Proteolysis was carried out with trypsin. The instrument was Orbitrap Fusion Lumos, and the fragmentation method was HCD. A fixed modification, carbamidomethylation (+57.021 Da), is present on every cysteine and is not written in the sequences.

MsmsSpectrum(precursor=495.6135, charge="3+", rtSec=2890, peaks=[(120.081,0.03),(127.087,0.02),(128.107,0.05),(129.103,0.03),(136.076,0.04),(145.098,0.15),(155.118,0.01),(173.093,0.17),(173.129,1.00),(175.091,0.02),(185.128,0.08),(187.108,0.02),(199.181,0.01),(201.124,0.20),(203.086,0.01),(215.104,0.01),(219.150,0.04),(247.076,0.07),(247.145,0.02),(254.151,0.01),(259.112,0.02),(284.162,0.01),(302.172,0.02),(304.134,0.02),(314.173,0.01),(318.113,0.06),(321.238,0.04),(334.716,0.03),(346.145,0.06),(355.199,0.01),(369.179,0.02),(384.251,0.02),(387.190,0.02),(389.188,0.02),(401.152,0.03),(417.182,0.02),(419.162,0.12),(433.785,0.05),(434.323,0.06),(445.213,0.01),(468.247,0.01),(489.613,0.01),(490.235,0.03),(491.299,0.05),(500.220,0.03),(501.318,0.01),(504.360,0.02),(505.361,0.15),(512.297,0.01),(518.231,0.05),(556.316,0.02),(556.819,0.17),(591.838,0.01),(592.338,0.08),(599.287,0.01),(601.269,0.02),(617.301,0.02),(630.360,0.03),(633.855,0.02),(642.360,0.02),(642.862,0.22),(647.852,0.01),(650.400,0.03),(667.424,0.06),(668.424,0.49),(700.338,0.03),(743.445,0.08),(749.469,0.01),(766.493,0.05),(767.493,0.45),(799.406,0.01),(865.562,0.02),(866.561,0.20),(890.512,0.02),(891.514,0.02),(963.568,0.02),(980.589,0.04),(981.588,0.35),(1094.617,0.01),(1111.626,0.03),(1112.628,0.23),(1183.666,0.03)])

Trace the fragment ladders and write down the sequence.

The precursor sits at m/z 495.6135 with charge 3+, so the neutral mass is 1483.819 Da.

From a start of water plus a proton (19.018), the y ions read from the C-terminal end:
y1 185.128: +166.110 = R(+10.01)
y2 321.238: +136.110 = K(+8.01)
y3 434.323: +113.085 = L/I
y4 505.361: +71.038 = A
y5 668.424: +163.063 = Y
y6 767.493: +99.069 = V
y7 866.561: +99.068 = V
y8 981.588: +115.027 = D
y9 1112.628: +131.040 = M
y10 1183.666: +71.038 = A
Last y ion to whole peptide (MH+): 301.16 = a stretch that the mass alone does not identify

b-ion series, N-terminus onward, starting at 1.007 (a proton):
b2 201.124: +200.117 = maybe L/I + S, or T + V; order not shown
b3 302.172: +101.048 = T

Putting the steps together: <200.117>TAMDVVYALK(+8)R(+10). This is not a full sequence. L stands for leucine or isoleucine, which have the same mass.

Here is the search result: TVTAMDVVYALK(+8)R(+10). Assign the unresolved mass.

TV weighs 200.116, for the gap of 200.117.
The whole peptide comes to 1483.819 Da, against 1483.819 measured.

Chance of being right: 0.99
Assigned peaks: immonium Y 136.08, internal TA-28 145.10, internal TA 173.09, a2 173.13, internal AM-28 175.09, y1 185.13, internal DV-28 187.11, b2 201.12, internal AM 203.09, internal DV 215.10, internal MD 247.08, b3-18 284.16, b3 302.17, internal TAM 304.13, internal DVV 314.17, internal AMD 318.11, y2 321.24, y5^2 334.72, internal MDV 346.15, b4-18 355.20, y6^2 384.25, internal AMDV 417.18, internal TAMD 419.16, y7^2 433.79, y3 434.32, internal MDVV 445.21, precursor-18^3 489.61, y8^2 491.30, y4 505.36, y9^2 556.82, y10^2 592.34, b6-18 601.27, y11-18^2 633.86, y11^2 642.86, y5 668.42, b7-18 700.34, y6 767.49, b8-18 799.41, y7 866.56, y8 981.59, y9-18 1094.62, y9 1112.63, y10 1183.67